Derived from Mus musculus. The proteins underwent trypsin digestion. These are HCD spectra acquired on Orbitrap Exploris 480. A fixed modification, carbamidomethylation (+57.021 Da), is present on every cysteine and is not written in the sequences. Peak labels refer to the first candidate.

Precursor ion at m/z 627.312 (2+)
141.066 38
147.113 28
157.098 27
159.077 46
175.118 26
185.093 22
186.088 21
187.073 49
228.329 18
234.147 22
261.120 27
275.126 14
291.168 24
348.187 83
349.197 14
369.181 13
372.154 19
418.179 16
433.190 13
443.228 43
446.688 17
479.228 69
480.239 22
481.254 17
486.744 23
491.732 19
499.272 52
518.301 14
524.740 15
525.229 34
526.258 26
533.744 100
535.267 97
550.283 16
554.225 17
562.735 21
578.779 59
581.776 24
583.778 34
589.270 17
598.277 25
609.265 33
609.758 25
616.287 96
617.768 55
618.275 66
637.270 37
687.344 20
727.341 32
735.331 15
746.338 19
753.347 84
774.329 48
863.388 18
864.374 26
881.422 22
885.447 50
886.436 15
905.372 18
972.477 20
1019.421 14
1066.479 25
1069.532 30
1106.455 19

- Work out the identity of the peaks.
  y(1) +R at 175.118, y(4) +THH at 550.283, y(5) +H at 687.344, y(7) +PT at 885.447, y(7)²⁺ at 443.228, y(8) +S at 972.477, y(8)²⁺ at 486.744, y(9) +P at 1069.532, y(9)²⁺ at 535.267, y(10)²⁺ +S at 578.779, b(2) +PS at 185.093, b(4) +PS at 369.181, y(9)-H2O²⁺ at 526.258, a(2) at 157.098

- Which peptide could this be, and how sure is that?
  PSPSPTHTHHR - confident, 99%

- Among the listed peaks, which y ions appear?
  y1, y4, y5, y7, y8, y9 and y10.